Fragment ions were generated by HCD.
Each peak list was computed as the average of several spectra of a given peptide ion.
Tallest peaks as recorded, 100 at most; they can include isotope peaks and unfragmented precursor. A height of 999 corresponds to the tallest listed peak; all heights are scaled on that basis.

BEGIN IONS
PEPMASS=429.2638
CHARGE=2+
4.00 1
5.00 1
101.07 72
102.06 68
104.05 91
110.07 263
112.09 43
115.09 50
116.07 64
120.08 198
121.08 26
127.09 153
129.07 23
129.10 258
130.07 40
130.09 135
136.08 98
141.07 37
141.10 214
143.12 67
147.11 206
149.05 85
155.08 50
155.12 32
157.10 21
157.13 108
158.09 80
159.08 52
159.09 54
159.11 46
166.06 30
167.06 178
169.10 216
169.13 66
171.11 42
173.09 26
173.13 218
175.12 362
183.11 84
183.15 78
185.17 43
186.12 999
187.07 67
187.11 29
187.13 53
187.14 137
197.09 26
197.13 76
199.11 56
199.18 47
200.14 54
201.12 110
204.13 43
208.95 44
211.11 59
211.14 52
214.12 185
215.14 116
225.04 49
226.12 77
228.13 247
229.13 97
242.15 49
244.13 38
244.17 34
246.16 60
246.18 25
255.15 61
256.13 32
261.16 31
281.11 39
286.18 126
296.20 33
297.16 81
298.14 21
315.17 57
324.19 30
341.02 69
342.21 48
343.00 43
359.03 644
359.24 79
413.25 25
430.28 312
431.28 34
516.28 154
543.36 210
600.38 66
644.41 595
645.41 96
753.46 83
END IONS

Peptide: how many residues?
Its length is 8 residues.

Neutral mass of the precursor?
(m/z − 1.00728) × 2 = 856.513 Da.

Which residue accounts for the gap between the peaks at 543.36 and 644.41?
They sit 101.05 apart, and that matches threonine (T) (residue mass 101.05).

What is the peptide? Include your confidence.
1. NVTIAIAR [99%]

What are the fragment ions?
112.09 → imm R-NH3
158.09 → y1-NH3
175.12 → y1
186.12 → a2
187.13 → a2 iso1
197.09 → b2-NH3
214.12 → b2
229.13 → y2-NH3
246.16 → y2
286.18 → int. TIA
297.16 → b3-H2O
298.14 → b3-NH3
315.17 → b3
342.21 → y3-NH3
359.24 → y3
413.25 → y4-NH3
543.36 → y5
644.41 → y6
645.41 → y6 iso1

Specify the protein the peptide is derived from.
N-acetylmuramoyl-L-alanine amidase AmiB (amiB, P26365), residues 217 to 224.

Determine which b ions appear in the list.
b2 and b3.

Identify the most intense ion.
Peak m/z 186.12 -> a2: the first 2 residues (NV), charge 1+, minus CO.